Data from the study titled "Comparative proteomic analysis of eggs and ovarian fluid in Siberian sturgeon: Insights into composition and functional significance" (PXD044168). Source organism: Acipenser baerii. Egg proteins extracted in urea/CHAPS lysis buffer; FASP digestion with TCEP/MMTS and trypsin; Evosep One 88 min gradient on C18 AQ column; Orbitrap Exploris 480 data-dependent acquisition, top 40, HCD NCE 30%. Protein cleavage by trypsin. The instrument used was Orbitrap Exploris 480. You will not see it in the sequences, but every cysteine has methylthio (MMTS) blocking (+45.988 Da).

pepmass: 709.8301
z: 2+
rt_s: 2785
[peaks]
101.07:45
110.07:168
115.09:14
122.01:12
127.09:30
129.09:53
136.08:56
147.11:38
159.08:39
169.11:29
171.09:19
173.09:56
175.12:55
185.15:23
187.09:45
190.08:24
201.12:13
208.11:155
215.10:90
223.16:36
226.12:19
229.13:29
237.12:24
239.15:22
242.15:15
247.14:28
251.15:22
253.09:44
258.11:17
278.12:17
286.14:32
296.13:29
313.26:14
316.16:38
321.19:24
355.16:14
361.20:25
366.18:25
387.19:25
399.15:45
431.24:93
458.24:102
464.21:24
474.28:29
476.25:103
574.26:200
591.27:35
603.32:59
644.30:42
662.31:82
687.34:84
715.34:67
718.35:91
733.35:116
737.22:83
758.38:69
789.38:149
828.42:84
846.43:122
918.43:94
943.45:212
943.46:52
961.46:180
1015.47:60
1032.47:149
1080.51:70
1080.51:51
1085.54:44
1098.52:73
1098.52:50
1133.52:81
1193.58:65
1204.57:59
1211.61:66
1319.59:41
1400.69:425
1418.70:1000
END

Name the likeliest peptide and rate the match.
VDATNEADELWR
Chance of being right: 0.99

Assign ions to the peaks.
y1+ = 175.12 | y2+ = 361.20 | y3+ = 474.28 | y4+ = 603.32 | y5+ = 718.35 | y6+ = 789.38 | y7+ = 918.43 | y8+ = 1032.47 | y9+ = 1133.52 | y10+ = 1204.57 | y11+ = 1319.59 | b2+ = 215.10 | b3+ = 286.14

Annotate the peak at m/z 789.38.
The peak at m/z 789.38 comes from y6+, that is, the last 6 residues (ADELWR), charge 1+.